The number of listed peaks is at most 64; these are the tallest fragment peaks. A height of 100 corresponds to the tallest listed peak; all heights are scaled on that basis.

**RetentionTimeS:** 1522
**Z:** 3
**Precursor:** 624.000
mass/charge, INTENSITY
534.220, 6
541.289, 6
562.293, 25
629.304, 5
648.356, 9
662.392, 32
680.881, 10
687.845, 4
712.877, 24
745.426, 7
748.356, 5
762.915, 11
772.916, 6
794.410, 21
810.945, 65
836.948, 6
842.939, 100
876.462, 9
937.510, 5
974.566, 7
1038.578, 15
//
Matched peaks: y6+ 662.392; y8+ 937.510; y9+ 1038.578; y12++ 648.356; y13++ 712.877; y14++ 794.410; y15++ 842.939; y15+++ 562.293; y7-CH4SO+ 745.426; y9-CH4SO+ 974.566; y13-CH4SO++ 680.881; int. PYEGS 534.220
Proposed sequence: GKPYEGSITKM[Oxidation]PFVATK
Probability correct: 90%
Modified residues: oxidation on M11
Molecular formula: C85H136N20O25S
Bond coverage: 7 of 16
Measured neutral mass: 1868.978 Da
Residues the ladder does not order: G1-K2, G6-I8, K10-M11, P12-K17

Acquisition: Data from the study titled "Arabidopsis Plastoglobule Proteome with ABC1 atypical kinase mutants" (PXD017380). The sample originates from Arabidopsis thaliana. Enzyme used for proteolysis: trypsin. The spectra were recorded on Q Exactive.